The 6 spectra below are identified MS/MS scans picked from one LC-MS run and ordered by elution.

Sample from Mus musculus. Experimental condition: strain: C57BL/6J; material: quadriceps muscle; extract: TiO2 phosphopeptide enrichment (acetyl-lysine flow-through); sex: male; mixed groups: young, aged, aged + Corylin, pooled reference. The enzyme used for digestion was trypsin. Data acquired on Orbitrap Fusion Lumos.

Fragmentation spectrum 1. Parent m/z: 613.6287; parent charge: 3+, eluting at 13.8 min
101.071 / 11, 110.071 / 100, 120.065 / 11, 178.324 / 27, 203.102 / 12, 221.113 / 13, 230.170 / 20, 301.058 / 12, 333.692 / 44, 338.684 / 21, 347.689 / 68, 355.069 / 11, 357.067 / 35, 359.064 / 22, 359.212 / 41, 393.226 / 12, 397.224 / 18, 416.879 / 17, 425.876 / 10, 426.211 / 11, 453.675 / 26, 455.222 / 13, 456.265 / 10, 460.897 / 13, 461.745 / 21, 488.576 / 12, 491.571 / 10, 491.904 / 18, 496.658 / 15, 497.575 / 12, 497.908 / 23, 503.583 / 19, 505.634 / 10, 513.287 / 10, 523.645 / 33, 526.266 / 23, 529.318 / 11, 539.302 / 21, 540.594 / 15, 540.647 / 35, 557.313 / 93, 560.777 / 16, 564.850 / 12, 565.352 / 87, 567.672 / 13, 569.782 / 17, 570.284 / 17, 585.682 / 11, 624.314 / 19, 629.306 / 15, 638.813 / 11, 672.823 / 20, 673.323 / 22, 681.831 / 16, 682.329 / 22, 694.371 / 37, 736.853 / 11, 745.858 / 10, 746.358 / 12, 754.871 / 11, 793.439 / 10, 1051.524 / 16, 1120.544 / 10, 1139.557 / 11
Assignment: (+229.16)-EPTHVEESHSQQTT (confident, 99%)
Precursor mass error: -0.1 ppm; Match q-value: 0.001; Residues whose order the peaks leave open: H9-S10
Identified fragments: 110.07 (imm(H)) | 557.31 (b3) | 347.69 (b4^2) | 359.21 (b1) | 694.37 (b4) | 526.27 (b7^2) | 682.33 (b10^2 13C) | 673.32 (b10-H2O^2 13C) | 338.68 (b4-H2O^2) | 461.75 (b6^2) | 539.30 (b3-H2O) | 672.82 (b10-H2O^2) | 230.17 (cleaved tag) | 397.22 (b5^2) | 570.28 (b8^2 13C) | 569.78 (b8^2) | 560.78 (b8-H2O^2) | 681.83 (b10^2) | 1051.52 (b7) | 629.31 (b9-H2O^2) | 221.11 (y2) | 746.36 (b11^2 13C) | 203.10 (y2-H2O) | 736.85 (b11-H2O^2) | 101.07 (imm(Q)) | 529.32 (a3) | 120.07 (y1) | 1120.54 (b8-H2O) | 793.44 (b5) | 745.86 (b11^2) | 456.27 (b2)

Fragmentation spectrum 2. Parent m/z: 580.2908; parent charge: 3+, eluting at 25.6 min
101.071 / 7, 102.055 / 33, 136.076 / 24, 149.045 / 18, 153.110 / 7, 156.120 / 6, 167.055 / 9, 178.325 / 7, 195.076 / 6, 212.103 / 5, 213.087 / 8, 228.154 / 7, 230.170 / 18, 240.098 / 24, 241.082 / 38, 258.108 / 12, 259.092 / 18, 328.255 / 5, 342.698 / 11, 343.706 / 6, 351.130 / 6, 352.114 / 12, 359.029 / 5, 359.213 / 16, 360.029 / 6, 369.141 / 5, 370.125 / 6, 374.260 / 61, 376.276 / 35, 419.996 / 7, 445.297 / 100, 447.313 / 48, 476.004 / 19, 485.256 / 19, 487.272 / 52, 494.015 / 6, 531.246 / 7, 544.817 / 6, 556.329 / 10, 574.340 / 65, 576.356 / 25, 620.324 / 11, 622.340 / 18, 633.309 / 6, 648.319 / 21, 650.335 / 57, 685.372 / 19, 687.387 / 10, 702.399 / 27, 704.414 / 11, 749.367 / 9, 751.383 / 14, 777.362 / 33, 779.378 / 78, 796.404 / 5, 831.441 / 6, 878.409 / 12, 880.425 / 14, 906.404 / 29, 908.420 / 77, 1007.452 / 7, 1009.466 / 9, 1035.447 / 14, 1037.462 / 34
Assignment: (+229.16)-EQYEEEQES(-18.01)K(+229.16) (fairly confident, 90%)
Precursor mass error: +2.5 ppm; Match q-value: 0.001; Residues whose order the peaks leave open: none
Identified fragments: 445.30 (y2) | 779.38 (b4) | 908.42 (b5) | 574.34 (y3) | 650.34 (b3) | 487.27 (b2) | 241.08 (internal-EE-H2O) | 376.28 (y1) | 1037.46 (b6) | 102.06 (imm(E)) | 702.40 (y4) | 136.08 (imm(Y)) | 240.10 (internal-EQ-H2O) | 685.37 (y4-NH3) | 622.34 (a3) | 230.17 (cleaved tag) | 259.09 (internal-EE) | 359.21 (b1) | 880.43 (a5) | 751.38 (a4) | 258.11 (internal-EQ) | 342.70 (y4-H2O^2) | 556.33 (y3-H2O) | 1009.47 (a6) | 101.07 (imm(Q)) | 831.44 (y5) | 633.31 (b3-NH3)

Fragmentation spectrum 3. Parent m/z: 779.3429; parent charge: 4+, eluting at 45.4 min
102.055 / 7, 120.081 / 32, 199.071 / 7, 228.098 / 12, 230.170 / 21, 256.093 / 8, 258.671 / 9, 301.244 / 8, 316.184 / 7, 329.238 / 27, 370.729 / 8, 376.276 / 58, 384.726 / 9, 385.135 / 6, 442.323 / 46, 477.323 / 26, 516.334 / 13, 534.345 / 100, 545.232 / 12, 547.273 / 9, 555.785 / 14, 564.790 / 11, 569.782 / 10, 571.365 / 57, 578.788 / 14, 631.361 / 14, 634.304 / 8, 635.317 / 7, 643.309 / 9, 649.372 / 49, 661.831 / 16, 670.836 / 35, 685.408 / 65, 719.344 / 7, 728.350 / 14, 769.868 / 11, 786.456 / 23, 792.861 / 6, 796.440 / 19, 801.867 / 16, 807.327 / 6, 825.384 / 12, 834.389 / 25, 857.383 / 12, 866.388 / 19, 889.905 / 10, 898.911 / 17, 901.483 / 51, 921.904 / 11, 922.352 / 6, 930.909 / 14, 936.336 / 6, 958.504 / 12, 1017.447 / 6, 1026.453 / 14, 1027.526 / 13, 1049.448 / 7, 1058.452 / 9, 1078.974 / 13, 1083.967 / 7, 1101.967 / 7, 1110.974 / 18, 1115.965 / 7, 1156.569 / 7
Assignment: (+229.16)-VIENTDGS(+79.97)EEEM(+15.99)DARDSDFN(+0.98)GTK(+229.16) (fairly confident, 90%)
Precursor mass error: -0.0 ppm; Residues whose order the peaks leave open: S8-E9, R15-D18
Identified fragments: 534.35 (y3) | 685.41 (b4) | 376.28 (y1) | 571.37 (b3) | 901.48 (b6) | 649.37 (y4) | 442.32 (b2) | 670.84 (y10^2) | 120.08 (imm(F)) | 329.24 (b1) | 477.32 (y2) | 834.39 (y13-CH4SO^2) | 786.46 (b5) | 230.17 (cleaved tag) | 796.44 (y5) | 866.39 (y13^2) | 1110.97 (b18-H3PO4^2) | 898.91 (y14-CH4SO^2) | 801.87 (y12^2) | 661.83 (y10-H2O^2) | 930.91 (y14^2) | 728.35 (y11^2) | 631.36 (y4-H2O) | 516.33 (y3-H2O) | 1027.53 (b8-H3PO4) | 958.50 (b7) | 857.38 (y13-H2O^2) | 921.90 (y14-H2O^2) | 769.87 (y12-CH4SO^2) | 258.67 (y3-H2O^2) | 1058.45 (y17-H3PO4^2) | 301.24 (a1) | 1115.97 (y18-H3PO4^2) | 1156.57 (b9-H3PO4) | 635.32 (y9^2) | 316.18 (y4-H2O^2) | 102.06 (imm(E)) | 719.34 (y11-H2O^2) | 792.86 (y12-H2O^2)

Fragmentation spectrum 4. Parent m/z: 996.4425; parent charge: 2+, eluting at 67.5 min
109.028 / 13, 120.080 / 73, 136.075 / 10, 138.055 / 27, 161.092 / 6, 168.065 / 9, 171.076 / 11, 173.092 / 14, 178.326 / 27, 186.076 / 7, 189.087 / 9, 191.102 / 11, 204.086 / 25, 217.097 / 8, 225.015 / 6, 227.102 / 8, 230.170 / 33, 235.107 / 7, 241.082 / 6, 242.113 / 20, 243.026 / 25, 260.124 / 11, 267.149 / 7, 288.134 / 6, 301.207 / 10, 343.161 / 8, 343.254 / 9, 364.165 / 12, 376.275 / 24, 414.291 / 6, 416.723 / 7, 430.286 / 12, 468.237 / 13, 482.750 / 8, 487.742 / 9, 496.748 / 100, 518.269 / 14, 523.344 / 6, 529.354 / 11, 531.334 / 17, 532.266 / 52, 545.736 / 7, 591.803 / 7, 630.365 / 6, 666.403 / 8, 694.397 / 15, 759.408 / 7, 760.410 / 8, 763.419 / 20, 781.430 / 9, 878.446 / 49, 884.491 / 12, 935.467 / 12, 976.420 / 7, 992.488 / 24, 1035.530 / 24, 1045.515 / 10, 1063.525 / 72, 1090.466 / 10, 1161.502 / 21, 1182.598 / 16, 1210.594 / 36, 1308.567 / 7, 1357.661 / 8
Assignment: (+229.16)-LSTYS(+79.97)DGGAFFSATSTA (confident, 99%)
Precursor mass error: -3.0 ppm; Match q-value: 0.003; Residues whose order the peaks leave open: S5-D6, F11-S15, T16-A17
Identified fragments: 120.08 (imm(F)) | 1063.53 (b9-H3PO4) | 878.45 (b6-H3PO4) | 1210.59 (b10-H3PO4) | 230.17 (cleaved tag) | 992.49 (b8-H3PO4) | 1161.50 (b9) | 763.42 (b5-H3PO4) | 531.33 (b3) | 694.40 (b4) | 173.09 (y2-H2O) | 935.47 (b7-H3PO4) | 430.29 (b2) | 260.12 (y3-H2O) | 171.08 (internal-ST-H2O) | 191.10 (y2) | 1090.47 (b8) | 136.08 (imm(Y)) | 189.09 (internal-ST) | 343.25 (b1) | 1357.66 (b11-H3PO4) | 666.40 (a4) | 217.10 (internal-FS-H2O) | 235.11 (internal-FS) | 976.42 (b6) | 1308.57 (b10) | 161.09 (internal-ST-CO)

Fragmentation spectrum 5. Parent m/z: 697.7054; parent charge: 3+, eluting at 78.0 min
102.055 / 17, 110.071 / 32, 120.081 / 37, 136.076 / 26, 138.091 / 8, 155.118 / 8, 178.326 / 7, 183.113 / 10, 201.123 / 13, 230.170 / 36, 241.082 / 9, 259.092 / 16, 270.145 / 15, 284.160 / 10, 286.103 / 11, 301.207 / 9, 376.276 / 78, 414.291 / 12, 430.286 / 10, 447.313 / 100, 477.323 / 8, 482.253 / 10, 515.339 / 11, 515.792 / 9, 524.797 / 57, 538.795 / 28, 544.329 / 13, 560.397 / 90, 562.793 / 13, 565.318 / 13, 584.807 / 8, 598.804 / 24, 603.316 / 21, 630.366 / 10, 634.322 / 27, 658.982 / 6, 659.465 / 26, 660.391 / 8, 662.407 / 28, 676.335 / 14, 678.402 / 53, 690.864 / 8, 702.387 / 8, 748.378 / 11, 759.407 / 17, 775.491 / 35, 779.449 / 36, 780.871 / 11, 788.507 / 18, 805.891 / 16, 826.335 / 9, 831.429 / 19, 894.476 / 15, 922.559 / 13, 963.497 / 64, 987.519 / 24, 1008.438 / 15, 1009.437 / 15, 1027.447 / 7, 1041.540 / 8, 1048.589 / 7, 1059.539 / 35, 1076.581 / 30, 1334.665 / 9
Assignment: (+229.16)-FTSITDS(+79.97)LEQ(+0.98)VLAK(+229.16) (fairly confident, 90%)
Precursor mass error: -0.5 ppm; Residues whose order the peaks leave open: F1-S3, S7-E9
Identified fragments: 447.31 (y2) | 560.40 (y3) | 376.28 (y1) | 963.50 (b7-H3PO4) | 678.40 (b4) | 120.08 (imm(F)) | 230.17 (cleaved tag) | 779.45 (b5) | 1076.58 (b8-H3PO4) | 659.47 (y4) | 788.51 (y5) | 102.06 (imm(E)) | 259.09 (internal-EQ(+0.98)) | 894.48 (b6) | 201.12 (internal-SI) | 565.32 (b3) | 183.11 (internal-SI-H2O) | 430.29 (y2-NH3) | 241.08 (internal-EQ(+0.98)-H2O) | 1334.67 (b10-H3PO4) | 660.39 (b4-H2O)

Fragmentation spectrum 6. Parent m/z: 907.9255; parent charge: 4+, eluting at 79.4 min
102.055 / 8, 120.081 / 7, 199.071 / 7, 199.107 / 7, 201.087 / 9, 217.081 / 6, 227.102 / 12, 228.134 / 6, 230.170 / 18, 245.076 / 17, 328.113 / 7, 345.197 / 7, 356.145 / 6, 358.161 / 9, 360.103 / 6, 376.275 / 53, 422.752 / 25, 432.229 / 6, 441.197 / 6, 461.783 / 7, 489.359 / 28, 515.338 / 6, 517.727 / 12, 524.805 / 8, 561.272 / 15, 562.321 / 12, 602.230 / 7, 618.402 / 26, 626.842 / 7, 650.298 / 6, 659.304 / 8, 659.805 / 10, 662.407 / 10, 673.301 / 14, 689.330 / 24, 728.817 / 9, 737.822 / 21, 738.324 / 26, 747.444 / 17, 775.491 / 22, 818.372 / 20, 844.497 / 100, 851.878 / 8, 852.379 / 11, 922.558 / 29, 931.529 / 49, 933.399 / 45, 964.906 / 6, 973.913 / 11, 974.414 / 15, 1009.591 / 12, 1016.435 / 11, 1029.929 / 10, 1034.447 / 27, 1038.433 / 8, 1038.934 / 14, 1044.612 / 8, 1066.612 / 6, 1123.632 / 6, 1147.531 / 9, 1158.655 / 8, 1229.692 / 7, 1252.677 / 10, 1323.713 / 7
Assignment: (+229.16)-N(+0.98)SEQEDT(+79.97)LSEELDEDELLANLSPEELK(+229.16) (fairly confident, 90%)
Precursor mass error: -3.5 ppm; Residues whose order the peaks leave open: T7-L18
Identified fragments: 844.50 (y5) | 376.28 (y1) | 931.53 (y6) | 933.40 (b6) | 489.36 (y2) | 618.40 (y3) | 422.75 (y5^2) | 689.33 (b4) | 818.37 (b5) | 230.17 (cleaved tag) | 747.44 (y4) | 245.08 (internal-ED) | 561.27 (b3) | 227.10 (internal-PE) | 1016.44 (b7-H3PO4) | 358.16 (internal-ELD) | 1158.66 (y8) | 102.06 (imm(E)) | 1044.61 (y7) | 199.07 (internal-SE-H2O) | 345.20 (b1) | 199.11 (internal-PE-CO) | 1229.69 (y9) | 432.23 (b2) | 217.08 (internal-SE) | 356.15 (internal-PEE) | 360.10 (internal-DED) | 228.13 (internal-NL)